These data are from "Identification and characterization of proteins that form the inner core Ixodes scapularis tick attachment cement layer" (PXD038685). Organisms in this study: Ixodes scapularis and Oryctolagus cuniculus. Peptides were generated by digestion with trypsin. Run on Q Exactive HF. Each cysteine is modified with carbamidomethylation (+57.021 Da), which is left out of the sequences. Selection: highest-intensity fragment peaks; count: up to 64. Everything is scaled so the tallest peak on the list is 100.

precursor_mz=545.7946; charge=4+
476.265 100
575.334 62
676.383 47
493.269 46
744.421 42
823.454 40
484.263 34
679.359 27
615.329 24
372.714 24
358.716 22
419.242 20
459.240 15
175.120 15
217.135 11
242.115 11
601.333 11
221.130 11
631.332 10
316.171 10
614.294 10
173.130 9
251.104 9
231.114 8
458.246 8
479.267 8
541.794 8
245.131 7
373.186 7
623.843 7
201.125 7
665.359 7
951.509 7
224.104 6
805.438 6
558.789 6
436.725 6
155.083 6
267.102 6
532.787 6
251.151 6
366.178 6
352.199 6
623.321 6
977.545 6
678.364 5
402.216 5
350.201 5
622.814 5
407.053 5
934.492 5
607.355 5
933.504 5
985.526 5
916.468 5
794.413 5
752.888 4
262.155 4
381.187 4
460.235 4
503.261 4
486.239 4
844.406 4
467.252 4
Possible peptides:
  HKDIHIPGSPFQFTVGPFR (prob. 0.99)
Modified residues: none | Chemical formula: C103H150N28O25 | Monoisotopic mass: 2179.1327 Da | Explained intensity: 80% | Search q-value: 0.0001 | Precursor neutral mass: 2179.149 Da
Peak identities:
155.083	PG internal
173.130	TV-28 internal
175.120	y1
201.125	TV internal
217.135	PF-28 internal
224.104	PGS-18 internal
242.115	PGS internal
245.131	PF internal
251.151	IH internal
316.171	b5(2+)
366.178	DIH internal
372.714	b6(2+)
381.187	b3
402.216	y3-17
419.242	y3
459.240	y4-17
467.252	y8-18(2+)
476.265	y4
479.267	DIHI internal
484.263	b9-18(2+)
486.239	PGSPF internal
493.269	b9(2+)
532.787	b10-18(2+)
541.794	b10(2+)
575.334	y5
614.294	PGSPFQ internal
615.329	b11(2+)
631.332	b5
676.383	y6
679.359	b12(2+)
744.421	b6
752.888	b13(2+)
794.413	b14-18(2+)
805.438	y7-18
823.454	y7
933.504	y8-18
934.492	y8-17
951.509	y8
985.526	b9